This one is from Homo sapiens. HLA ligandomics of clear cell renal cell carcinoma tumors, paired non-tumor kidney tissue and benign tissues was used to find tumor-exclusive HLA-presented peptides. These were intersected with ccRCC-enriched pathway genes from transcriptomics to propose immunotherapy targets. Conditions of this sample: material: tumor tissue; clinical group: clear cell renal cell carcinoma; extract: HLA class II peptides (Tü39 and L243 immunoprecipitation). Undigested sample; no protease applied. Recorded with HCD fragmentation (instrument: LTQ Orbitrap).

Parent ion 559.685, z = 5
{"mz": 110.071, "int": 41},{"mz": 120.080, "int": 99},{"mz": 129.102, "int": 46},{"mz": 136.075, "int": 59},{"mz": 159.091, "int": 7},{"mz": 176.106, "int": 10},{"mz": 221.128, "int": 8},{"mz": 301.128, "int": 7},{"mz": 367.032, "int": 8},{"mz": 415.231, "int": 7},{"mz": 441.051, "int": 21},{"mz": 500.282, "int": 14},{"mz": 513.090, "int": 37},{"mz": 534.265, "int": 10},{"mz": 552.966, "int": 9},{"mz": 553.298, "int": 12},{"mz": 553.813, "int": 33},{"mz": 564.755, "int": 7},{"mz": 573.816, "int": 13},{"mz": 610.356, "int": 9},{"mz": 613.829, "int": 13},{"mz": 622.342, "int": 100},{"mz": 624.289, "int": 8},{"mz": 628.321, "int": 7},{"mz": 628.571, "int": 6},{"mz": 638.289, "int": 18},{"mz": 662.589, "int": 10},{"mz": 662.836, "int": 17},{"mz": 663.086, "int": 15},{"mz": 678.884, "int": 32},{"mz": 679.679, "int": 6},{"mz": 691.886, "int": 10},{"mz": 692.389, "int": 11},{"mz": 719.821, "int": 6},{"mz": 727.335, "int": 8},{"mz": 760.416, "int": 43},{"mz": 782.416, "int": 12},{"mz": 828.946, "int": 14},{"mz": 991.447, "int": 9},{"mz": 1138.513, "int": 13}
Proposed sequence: FTREPQDTYHYLPFSLPHRRPH, 90%
Mods: none; Molecular formula: C129H184N38O33; Bond coverage: 7 of 21; Precursor neutral mass: 2793.389 Da; Order taken from the database: F1-E4, P5-Y9, S15-H22
Assignments: 500.282 y8++; 573.816 y9++; 622.342 y10++; 415.231 y10+++; 678.884 y11++; 760.416 y12++; 828.946 y13++; 552.966 y13+++; 534.265 b4; 1138.513 b9; 638.289 b10++; 719.821 b11++; 782.416 y6-NH3; 613.829 y10-NH3++; 221.128 a2; 301.128 internal YH; 110.071 imm H; 120.080 imm F; 136.075 imm Y; 553.298 y13+++ iso1